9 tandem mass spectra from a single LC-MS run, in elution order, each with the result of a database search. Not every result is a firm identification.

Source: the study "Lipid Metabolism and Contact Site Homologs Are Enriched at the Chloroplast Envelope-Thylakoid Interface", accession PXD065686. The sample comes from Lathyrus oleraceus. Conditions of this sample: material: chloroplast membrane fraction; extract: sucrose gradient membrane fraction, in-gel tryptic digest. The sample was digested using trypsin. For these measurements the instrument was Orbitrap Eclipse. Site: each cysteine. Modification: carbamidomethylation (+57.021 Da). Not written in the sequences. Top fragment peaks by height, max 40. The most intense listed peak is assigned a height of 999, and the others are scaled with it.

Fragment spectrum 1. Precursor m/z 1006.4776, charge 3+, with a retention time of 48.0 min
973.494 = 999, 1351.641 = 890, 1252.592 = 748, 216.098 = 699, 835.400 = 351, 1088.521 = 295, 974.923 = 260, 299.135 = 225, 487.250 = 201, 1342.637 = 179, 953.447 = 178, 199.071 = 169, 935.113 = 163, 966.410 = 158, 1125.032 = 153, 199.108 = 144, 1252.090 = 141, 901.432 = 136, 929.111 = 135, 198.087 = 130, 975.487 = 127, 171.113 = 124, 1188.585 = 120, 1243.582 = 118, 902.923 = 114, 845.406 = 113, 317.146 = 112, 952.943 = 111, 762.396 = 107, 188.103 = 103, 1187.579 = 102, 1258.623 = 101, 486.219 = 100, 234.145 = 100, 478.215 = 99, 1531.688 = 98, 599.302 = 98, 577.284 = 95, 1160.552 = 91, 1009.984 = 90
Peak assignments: y(2) 234.145 | y(4) 478.215 | y(5) 577.284 | y(7) 762.396 | y(9) 973.494 | y(9)++ 487.250 | y(10) 1088.521 | y(11) 1187.579 | y(12) 1258.623 | y(16)++ 845.406 | y(18)++ 952.943 | y(24)++ 1252.090 | b(2) 216.098 | b(3) 317.146 | y(13)-NH3 1342.637 | y(24)-NH3++ 1243.582 | b(2)-H2O 198.087 | b(2)-NH3 199.071 | b(3)-H2O 299.135 | a(2) 188.103 | internal AV 171.113 | internal TP 199.108 | internal PSATE 486.219 | internal PSATEI 599.302 | y(18)++ isotope 953.447 | y(11) isotope 1188.585
Peptide candidates:
#1 NTTPTPSATEITNN[Deamidated]SQTAVDPNGKVDESK, probability 45%
#2 NTTPTPSATEITN[Deamidated]NSQTAVDPNGKVDESK, probability 20%
#3 NTTPTPSATEITNNSQ[Deamidated]TAVDPNGKVDESK, probability 20%
These differ only in where the modification sits.
Neutral mass: 3016.411 Da

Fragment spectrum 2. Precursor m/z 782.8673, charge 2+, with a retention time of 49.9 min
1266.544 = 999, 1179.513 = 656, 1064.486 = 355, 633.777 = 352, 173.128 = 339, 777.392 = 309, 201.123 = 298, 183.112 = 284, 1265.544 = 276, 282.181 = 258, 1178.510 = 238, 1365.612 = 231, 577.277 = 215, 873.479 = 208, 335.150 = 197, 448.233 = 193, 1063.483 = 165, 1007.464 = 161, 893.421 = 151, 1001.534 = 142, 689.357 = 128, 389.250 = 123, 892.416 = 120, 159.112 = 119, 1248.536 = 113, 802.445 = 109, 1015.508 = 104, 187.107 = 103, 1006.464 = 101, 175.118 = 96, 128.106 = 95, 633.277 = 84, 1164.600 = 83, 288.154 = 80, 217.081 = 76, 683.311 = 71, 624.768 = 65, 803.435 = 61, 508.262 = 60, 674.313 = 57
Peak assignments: y(1) 175.118 | y(2) 335.150 | y(3) 448.233 | y(4) 577.277 | y(6) 777.392 | y(7) 892.416 | y(8) 1006.464 | y(9) 1063.483 | y(10) 1178.510 | y(11) 1265.544 | y(11)++ 633.277 | b(2) 201.123 | y(11)-NH3++ 624.768 | b(2)-H2O 183.112 | b(3)-H2O 282.181 | a(2) 173.128 | internal VS-CO 159.112 | internal VS 187.107 | internal TVS 288.154
Peptide candidates:
#1 VTVSN[Deamidated]GNDSLEICR, probability 98%
Matched intensity: 45%
From protein: NADP-dependent oxidoreductase domain-containing protein (KIW84_057180, A0A9D4X0A7)
Location: 53-66
Neutral mass: 1563.720 Da

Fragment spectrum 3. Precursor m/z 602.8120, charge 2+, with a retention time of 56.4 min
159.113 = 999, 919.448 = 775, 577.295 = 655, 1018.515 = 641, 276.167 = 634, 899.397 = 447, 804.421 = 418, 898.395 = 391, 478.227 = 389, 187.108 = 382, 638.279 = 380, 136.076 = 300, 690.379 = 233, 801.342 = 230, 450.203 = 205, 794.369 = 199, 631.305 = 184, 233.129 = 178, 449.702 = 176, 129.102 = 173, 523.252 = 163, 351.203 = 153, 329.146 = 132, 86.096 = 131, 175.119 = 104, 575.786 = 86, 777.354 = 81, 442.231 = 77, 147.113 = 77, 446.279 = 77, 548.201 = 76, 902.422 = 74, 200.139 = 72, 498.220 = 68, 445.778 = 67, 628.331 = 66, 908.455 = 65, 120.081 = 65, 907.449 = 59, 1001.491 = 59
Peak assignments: y(1) 175.119 | y(2) 276.167 | y(4) 478.227 | y(5) 577.295 | y(6) 690.379 | y(7) 804.421 | y(8) 919.448 | y(9) 1018.515 | b(2) 187.108 | b(6) 628.331 | y(8)-NH3 902.422 | y(9)-NH3 1001.491 | b(5)-NH3 498.220 | a(2) 159.113 | internal VDN 329.146 | internal VDNL 442.231 | L/I immonium 86.096
Peptide candidates:
#1 SVVDNLVSN[Deamidated]TR, probability 99%
Matched intensity: 60%
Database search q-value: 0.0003
From protein: Membrane-associated protein VIPP1, chloroplastic (VIPP1, Q03943)
Location: 173-183
Neutral mass: 1203.609 Da

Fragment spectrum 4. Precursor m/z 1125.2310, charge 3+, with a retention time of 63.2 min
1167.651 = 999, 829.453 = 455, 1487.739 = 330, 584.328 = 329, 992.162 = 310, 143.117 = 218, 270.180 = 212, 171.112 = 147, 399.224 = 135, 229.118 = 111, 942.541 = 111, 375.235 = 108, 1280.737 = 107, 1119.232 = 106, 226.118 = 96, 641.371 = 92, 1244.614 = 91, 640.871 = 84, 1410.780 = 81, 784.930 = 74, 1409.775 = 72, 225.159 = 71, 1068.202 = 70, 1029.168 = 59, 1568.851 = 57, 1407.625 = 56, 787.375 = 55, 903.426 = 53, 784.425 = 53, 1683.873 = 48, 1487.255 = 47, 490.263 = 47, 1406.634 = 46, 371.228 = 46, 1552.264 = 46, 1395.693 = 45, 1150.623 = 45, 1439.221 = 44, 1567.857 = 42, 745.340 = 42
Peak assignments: y(3) 375.235 | y(4) 490.263 | y(7) 829.453 | y(8) 942.541 | y(10) 1167.651 | y(10)++ 584.328 | y(11) 1280.737 | y(11)++ 640.871 | y(12) 1409.775 | y(14) 1567.857 | y(14)++ 784.425 | y(28)++ 1487.255 | b(2) 171.112 | b(3) 270.180 | b(4) 399.224 | b(12) 1244.614 | y(10)-NH3 1150.623 | b(16)-NH3++ 787.375 | a(2) 143.117 | a(4) 371.228 | internal PQ 226.118 | internal VE 229.118 | y(11)++ isotope 641.371 | y(14)++ isotope 784.930 | y(12) isotope 1410.780 | y(14) isotope 1568.851
Peptide candidates:
#1 AVVEPSSSKEETTSSAVDSAELPQLPNKDISR at M+2, probability 90%
Matched intensity: 75%
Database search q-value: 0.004
From protein: Thioredoxin-like protein HCF164, chloroplastic (KIW84_024809, A0A9D4YHQ4)
Location: 64-95
Neutral mass: 3372.671 Da (M+2 peak)

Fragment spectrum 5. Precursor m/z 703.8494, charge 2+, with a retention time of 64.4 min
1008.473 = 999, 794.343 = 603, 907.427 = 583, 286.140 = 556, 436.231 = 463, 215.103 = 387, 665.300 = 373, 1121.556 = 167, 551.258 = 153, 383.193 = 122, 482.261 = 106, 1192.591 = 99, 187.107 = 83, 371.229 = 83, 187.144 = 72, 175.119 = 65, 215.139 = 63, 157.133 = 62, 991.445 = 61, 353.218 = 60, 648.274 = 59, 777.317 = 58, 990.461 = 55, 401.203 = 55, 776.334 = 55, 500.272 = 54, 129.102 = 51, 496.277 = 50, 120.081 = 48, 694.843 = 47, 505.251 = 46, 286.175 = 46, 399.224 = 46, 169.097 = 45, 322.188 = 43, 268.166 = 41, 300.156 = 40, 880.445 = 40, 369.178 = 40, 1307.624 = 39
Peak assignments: y(1) 175.119 | y(2) 322.188 | y(3) 436.231 | y(4) 551.258 | y(5) 665.300 | y(6) 794.343 | y(7) 907.427 | y(8) 1008.473 | y(9) 1121.556 | y(10) 1192.591 | y(11) 1307.624 | b(2) 215.103 | b(3) 286.140 | b(4) 399.224 | b(5) 500.272 | y(5)-NH3 648.274 | y(6)-H2O 776.334 | y(6)-NH3 777.317 | y(8)-H2O 990.461 | y(8)-NH3 991.445 | b(5)-H2O 482.261 | a(2) 187.107 | a(4) 371.229 | precursor-H2O++ 694.843 | internal LT-CO 187.144 | internal LT 215.139 | internal ALT-H2O 268.166 | internal ALT 286.175 | internal DAL 300.156 | internal DALT 401.203 | F immonium 120.081
Peptide candidates:
#1 VDALTLENN[Deamidated]NFR, probability 95%
Matched intensity: 92%
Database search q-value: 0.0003
From protein: MAR-binding filament-like protein 1-1 (KIW84_074473, A0A9D4ZZZ5)
Location: 444-455
Neutral mass: 1405.684 Da

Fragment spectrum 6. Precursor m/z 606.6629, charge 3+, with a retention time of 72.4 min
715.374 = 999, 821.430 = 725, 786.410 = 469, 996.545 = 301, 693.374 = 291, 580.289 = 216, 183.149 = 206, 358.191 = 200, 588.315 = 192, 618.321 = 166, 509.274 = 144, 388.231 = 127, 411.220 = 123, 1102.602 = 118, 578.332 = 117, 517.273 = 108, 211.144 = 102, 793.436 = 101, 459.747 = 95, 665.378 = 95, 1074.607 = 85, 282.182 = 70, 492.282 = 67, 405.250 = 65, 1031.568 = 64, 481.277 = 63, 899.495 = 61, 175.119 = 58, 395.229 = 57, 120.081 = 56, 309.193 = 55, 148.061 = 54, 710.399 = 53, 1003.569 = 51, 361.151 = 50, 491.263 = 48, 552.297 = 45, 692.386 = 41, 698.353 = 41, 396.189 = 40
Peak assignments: y(1) 175.119 | y(4) 388.231 | y(5) 517.273 | y(6) 618.321 | y(7) 715.374 | y(7)++ 358.191 | y(8) 786.410 | y(9) 899.495 | y(10) 996.545 | b(4) 580.289 | b(5) 693.374 | b(6) 821.430 | b(6)++ 411.220 | b(7)++ 459.747 | b(8) 1031.568 | b(9) 1102.602 | y(7)-NH3 698.353 | a(4) 552.297 | a(5) 665.378 | a(6) 793.436 | a(8) 1003.569 | a(9) 1074.607 | internal PL-CO 183.149 | internal PL 211.144 | internal PLA 282.182 | F immonium 120.081
Peptide candidates:
#1 ERFFIQPLAPTEAAAR at M+1, probability 99%
Matched intensity: 83%
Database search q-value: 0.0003
From protein: 16 kDa subunit of oxygen evolving system of photosystem II (psbQ, Q7Y1T5)
Location: 121-136
Neutral mass: 1816.967 Da (M+1 peak)

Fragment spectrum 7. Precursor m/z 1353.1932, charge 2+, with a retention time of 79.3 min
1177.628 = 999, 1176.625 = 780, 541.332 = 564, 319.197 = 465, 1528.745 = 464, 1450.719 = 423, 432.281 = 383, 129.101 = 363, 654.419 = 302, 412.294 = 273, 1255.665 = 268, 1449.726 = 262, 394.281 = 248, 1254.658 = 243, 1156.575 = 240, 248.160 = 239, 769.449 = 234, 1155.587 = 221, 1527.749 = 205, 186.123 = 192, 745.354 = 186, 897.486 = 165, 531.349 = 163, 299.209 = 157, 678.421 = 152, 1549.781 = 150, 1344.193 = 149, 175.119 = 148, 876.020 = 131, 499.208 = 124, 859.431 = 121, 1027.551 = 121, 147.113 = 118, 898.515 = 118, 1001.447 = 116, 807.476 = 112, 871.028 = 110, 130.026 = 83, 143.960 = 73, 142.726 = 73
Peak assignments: y(1) 147.113 | y(2) 248.160 | y(3) 319.197 | y(4) 432.281 | y(5) 531.349 | y(6) 678.421 | y(11) 1176.625 | y(14) 1449.726 | b(3) 299.209 | b(4) 412.294 | b(5) 541.332 | b(6) 654.419 | b(7) 769.449 | b(10) 1155.587 | b(11) 1254.658 | b(14) 1527.749 | y(1)-H2O 129.101 | b(4)-H2O 394.281 | internal GK 186.123 | y(11) isotope 1177.628 | b(11) isotope 1255.665 | y(14) isotope 1450.719 | b(14) isotope 1528.745
Peptide candidates:
#1 LGKLEIDQEEVGTDPNGTEFVIATK at M+2, probability 98%
Matched intensity: 78%
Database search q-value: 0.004
From protein: PPIase cyclophilin-type domain-containing protein (KIW84_041491, A0A9D4XD10)
Location: 223-247
Neutral mass: 2704.372 Da (M+2 peak)

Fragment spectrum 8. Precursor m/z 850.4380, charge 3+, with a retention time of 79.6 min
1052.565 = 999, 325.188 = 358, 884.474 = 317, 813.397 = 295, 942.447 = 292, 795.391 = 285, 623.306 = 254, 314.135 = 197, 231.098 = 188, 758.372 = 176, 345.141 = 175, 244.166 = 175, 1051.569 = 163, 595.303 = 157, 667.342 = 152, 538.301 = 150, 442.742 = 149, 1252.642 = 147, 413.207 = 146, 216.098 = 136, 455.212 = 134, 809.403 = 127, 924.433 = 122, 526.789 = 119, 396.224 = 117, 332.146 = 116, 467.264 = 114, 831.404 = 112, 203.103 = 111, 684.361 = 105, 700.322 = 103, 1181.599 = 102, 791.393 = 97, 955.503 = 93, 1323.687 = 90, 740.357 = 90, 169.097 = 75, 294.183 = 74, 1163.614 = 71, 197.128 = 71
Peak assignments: y(2) 244.166 | y(8) 884.474 | y(8)++ 442.742 | y(9) 955.503 | y(10) 1052.565 | y(10)++ 526.789 | y(11) 1181.599 | y(12) 1252.642 | y(13) 1323.687 | b(2) 231.098 | b(3) 332.146 | b(8) 831.404 | b(3)-H2O 314.135 | b(4)-H2O 413.207 | b(7)-H2O 700.322 | b(8)-H2O 813.397 | a(2) 203.103 | internal PA 169.097 | internal PV 197.128 | internal PVQ 325.188 | internal PVQA 396.224 | internal PEIN[Deamidated] 455.212 | internal PVQAA 467.264 | internal PVQAAA 538.301 | internal PAPEIN[Deamidated] 623.306
Peptide candidates:
#1 TETVAESIPVQAAAEPAPEIN[Deamidated]SVPK, probability 80%
#2 none of these, probability 20%
Neutral mass: 2548.292 Da

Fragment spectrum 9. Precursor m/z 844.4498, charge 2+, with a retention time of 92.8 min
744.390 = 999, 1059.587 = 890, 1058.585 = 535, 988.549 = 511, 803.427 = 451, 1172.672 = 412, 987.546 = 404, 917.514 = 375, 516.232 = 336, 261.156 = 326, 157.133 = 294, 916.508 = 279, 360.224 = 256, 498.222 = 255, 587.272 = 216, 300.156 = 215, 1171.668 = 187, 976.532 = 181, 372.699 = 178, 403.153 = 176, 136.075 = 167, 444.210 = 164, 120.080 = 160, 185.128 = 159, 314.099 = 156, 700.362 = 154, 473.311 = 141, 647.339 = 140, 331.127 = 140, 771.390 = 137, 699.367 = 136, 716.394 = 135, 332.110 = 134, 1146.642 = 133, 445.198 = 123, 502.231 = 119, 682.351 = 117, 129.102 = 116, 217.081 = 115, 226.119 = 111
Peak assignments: y(8) 988.549 | y(9) 1059.587 | y(10) 1172.672 | b(4) 444.210 | b(7) 699.367 | y(1)-H2O 129.102 | b(2)-H2O 226.119 | b(5)-NH3 498.222 | b(7)-NH3 682.351
Peptide candidates:
#1 KDAEAIAEDINRTLK at M+1, probability 75%
#2 none of these, probability 25%
Neutral mass: 1686.885 Da (M+1 peak)